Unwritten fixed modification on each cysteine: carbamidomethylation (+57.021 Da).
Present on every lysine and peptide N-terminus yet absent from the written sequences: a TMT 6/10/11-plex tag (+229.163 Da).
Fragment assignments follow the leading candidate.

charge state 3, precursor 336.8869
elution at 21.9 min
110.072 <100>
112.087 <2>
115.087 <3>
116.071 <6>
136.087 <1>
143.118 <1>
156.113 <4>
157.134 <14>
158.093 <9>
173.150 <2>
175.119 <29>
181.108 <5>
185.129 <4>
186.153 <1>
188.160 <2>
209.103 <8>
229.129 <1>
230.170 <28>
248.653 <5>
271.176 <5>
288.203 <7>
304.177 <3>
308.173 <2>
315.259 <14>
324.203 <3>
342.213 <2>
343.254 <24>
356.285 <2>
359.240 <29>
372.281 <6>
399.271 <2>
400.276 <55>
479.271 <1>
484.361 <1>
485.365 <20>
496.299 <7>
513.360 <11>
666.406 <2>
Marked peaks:
175.12 y1 +R
288.20 y2 +L
359.24 y3 +A
496.30 y4 +H
248.65 y4(2+)
666.41 y6 +GL
343.25 b1 +L
400.28 b2 +G
513.36 b3 +L
158.09 y1-NH3
271.18 y2-NH3
342.21 y3-NH3
479.27 y4-NH3
315.26 a1
372.28 a2
485.37 a3
157.13 int(AL-CO)
181.11 int(HA-CO)
185.13 int(AL)
209.10 int(HA)
308.17 int(GLH)
110.07 imm. H
112.09 imm. R-NH3
230.17 tag ion
Peptide call: LGLHALR 70% / IGLHAIR 30%

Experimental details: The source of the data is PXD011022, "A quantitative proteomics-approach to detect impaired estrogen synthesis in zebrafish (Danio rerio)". Species sampled: Danio rerio. The protein sample was treated with trypsin for digestion. Instrument = Q Exactive.